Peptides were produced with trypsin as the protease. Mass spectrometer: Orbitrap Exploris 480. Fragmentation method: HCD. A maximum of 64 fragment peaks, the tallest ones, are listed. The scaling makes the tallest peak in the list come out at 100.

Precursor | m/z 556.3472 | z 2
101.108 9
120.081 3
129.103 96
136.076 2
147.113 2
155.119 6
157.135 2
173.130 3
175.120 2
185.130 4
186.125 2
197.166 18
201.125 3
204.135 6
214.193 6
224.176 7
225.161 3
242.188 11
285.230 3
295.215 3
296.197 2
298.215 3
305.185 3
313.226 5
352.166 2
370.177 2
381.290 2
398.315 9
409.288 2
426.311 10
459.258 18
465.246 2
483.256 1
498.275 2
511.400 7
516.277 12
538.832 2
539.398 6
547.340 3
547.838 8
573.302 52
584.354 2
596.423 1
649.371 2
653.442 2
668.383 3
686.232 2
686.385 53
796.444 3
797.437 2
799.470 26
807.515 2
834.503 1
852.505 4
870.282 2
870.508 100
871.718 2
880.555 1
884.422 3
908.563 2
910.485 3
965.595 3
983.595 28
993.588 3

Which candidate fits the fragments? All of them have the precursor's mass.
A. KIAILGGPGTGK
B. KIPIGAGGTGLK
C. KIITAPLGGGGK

The answer is KIAILGGPGTGK, option A. Matched ions (b and y): 19 for A, 6 for B and 7 for C.

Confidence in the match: near certain, 99%
Peak annotations: 147.11 is y1, 204.14 is y2, 305.19 is y3, 459.26 is y5, 516.28 is y6, 573.30 is y7, 686.39 is y8, 799.47 is y9, 870.51 is y10, 983.60 is y11, 242.19 is b2, 313.23 is b3, 426.31 is b4, 539.40 is b5, 596.42 is b6, 653.44 is b7, 807.52 is b9, 908.56 is b10, 965.60 is b11, 129.10 is y1-H2O, 186.13 is y2-H2O, 498.28 is y6-H2O, 668.38 is y8-H2O, 852.51 is y10-H2O, 224.18 is b2-H2O, 225.16 is b2-NH3, 295.22 is b3-H2O, 296.20 is b3-NH3, 409.29 is b4-NH3, 101.11 is a1, 214.19 is a2, 285.23 is a3, 398.32 is a4, 511.40 is a5, 547.34 is p-H2O^2+, 547.84 is p-NH3^2+, 157.14 is internal IA-CO, 185.13 is internal IA, 298.22 is internal IAI